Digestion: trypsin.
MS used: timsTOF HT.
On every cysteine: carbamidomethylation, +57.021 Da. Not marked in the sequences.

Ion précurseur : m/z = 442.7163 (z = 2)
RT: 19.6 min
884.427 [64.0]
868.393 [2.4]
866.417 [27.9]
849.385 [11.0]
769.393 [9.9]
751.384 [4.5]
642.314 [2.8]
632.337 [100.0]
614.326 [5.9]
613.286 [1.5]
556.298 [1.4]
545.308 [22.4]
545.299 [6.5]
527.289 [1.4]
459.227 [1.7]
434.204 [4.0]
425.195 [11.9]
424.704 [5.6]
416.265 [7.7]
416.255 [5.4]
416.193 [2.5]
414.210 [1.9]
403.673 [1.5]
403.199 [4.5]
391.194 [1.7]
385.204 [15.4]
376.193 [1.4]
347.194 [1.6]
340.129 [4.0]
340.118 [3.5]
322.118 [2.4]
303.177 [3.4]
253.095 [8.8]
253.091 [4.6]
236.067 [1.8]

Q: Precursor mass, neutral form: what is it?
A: The m/z less the proton mass (1.00728), all multiplied by 2, is 883.418 Da.

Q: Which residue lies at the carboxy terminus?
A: It is arginine (R).

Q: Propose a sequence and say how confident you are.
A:
1) DHSELQR (confidence 99%)

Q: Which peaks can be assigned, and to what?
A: 253.091 b2, 303.177 y2, 322.118 b3-H2O, 340.129 b3, 376.193 y6-H2O²⁺, 385.204 y6²⁺, 416.265 y3, 434.204 p-NH3²⁺, 527.289 y4-H2O, 545.308 y4, 614.326 y5-H2O, 632.337 y5, 751.384 y6-H2O, 769.393 y6, 884.427 p